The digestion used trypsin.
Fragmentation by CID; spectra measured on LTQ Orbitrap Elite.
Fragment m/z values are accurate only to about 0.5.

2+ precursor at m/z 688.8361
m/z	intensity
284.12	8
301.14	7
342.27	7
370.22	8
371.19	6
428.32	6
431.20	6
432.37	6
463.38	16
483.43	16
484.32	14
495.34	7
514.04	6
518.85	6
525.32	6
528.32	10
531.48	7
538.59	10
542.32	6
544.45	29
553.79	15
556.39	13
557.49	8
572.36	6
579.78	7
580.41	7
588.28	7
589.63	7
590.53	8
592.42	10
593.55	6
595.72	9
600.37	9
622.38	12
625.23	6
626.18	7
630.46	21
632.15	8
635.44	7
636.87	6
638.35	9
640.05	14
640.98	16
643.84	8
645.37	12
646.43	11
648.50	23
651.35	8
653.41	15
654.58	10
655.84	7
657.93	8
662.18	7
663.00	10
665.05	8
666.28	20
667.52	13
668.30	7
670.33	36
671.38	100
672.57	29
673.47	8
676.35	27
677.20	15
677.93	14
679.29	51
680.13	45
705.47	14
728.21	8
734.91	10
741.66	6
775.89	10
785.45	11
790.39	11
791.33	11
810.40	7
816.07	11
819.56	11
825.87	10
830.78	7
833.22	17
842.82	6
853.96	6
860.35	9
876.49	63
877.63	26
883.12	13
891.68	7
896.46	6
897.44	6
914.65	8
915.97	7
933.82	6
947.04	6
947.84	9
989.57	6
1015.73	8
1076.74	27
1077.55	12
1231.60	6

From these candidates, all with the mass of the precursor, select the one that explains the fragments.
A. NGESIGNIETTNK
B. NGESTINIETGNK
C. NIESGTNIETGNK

A - NGESIGNIETTNK. In terms of matched b and y ions, the counts are 15 for A, 7 for B and 4 for C.

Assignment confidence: 99%
Explained peaks: 284.12 (b3-17) | 301.14 (b3) | 370.22 (b4-18) | 463.38 (y4) | 483.43 (b5-18) | 592.42 (y5) | 705.47 (y6) | 785.45 (b8) | 819.56 (y7) | 876.49 (y8) | 877.63 (y8 isotope) | 896.46 (b9-18) | 897.44 (b9-17) | 914.65 (b9) | 989.57 (y9) | 1015.73 (b10) | 1076.74 (y10) | 1077.55 (y10 isotope)